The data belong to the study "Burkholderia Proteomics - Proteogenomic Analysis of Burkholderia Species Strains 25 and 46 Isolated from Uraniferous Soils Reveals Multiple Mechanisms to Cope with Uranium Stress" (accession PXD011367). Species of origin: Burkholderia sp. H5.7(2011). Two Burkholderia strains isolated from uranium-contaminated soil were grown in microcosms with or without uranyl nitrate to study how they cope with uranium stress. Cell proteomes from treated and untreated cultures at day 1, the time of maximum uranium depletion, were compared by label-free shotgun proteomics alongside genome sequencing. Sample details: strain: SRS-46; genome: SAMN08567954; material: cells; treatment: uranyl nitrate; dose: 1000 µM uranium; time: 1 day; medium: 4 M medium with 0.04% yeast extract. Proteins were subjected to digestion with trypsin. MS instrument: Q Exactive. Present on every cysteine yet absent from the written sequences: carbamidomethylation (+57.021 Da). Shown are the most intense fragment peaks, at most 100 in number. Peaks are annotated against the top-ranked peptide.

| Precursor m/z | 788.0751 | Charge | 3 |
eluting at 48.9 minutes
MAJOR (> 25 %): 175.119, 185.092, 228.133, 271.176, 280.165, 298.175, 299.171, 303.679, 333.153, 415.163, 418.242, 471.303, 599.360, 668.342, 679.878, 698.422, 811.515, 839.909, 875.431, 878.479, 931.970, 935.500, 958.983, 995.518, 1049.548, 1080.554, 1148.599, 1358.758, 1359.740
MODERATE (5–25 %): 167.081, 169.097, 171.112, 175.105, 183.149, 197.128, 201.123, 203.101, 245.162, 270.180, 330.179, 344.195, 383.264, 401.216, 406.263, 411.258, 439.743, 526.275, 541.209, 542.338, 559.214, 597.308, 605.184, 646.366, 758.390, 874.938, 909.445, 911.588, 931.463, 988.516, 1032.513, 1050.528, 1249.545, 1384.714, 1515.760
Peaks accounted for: [(171.112, "b2"), (175.119, "y1"), (228.133, "b3"), (271.176, "a4"), (280.165, "int SPI-18"), (298.175, "int SPI"), (299.171, "b4"), (415.163, "int PAMD"), (439.743, "y8^2+"), (559.214, "int PAMDGS"), (597.308, "y5"), (668.342, "y6"), (679.878, "y13^2+"), (874.938, "y17^2+"), (878.479, "y8"), (935.500, "y9"), (958.983, "y19^2+"), (1032.513, "y20^2+"), (1049.548, "y10"), (1148.599, "y11"), (1358.758, "y13")]
Sequence: GLGAFPAMDGSPIVNGPIAGHVER
Est. probability: 0.99
Elemental formula: C104H164N30O31S; Calculated mass: 2361.1899 Da; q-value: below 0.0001; Neutral mass: 2361.203 Da; Stretches of unproven order: G1-L2, P6-A7, M8-S11, P12-I13, P17-I18, G20-E23